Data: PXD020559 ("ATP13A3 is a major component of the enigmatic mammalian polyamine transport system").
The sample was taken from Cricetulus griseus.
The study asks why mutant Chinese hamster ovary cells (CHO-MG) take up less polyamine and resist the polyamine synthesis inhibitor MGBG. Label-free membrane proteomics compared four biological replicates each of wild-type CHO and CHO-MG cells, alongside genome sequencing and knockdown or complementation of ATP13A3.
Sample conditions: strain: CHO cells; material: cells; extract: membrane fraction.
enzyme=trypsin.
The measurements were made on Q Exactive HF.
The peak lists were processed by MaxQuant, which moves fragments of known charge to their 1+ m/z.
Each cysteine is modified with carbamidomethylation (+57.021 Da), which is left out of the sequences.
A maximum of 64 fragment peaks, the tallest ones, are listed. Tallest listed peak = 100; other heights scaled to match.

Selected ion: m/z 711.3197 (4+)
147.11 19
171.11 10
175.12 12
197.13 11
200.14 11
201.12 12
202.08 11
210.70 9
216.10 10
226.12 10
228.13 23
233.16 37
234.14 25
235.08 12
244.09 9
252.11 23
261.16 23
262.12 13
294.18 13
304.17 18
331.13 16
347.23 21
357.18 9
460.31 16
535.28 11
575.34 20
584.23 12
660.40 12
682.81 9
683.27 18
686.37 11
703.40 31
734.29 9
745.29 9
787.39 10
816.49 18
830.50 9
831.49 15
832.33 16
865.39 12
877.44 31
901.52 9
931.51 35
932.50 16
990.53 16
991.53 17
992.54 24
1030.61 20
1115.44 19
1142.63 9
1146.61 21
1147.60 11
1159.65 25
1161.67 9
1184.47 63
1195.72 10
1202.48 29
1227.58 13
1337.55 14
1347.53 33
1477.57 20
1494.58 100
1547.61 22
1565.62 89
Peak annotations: 1494.58 -> b14; 1565.62 -> b15; 1184.47 -> b12-H2O; 931.51 -> y8; 1347.53 -> b13-H2O; 703.40 -> y6; 1202.48 -> b12; 234.14 -> y2; 252.11 -> b2; 1547.61 -> b15-H2O; 347.23 -> y3; 1146.61 -> y10; 1477.57 -> b14-NH3; 575.34 -> y5; 147.11 -> y1; 1115.44 -> b11; 683.27 -> b13++; 816.49 -> y7; 832.33 -> b8; 460.31 -> y4; 331.13 -> int(SQD); 235.08 -> b2-NH3; 201.12 -> int(LS); 686.37 -> y6-NH3; 216.10 -> int(SQ); 244.09 -> int(QD); 745.29 -> b7; 357.18 -> int(QDI)
Interpretation: NHGDSPHSPDASYEAMSQDIQDLLSK (prob. 99%)
Molecular formula: C118H180N34O46S; Monoisotopic mass: 2841.2512 Da; Mass error: -0.5 ppm; Bonds covered: 17 of 25; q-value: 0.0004; Order taken from the database: N1-H2, G3-H7, P9-A11, S17-Q18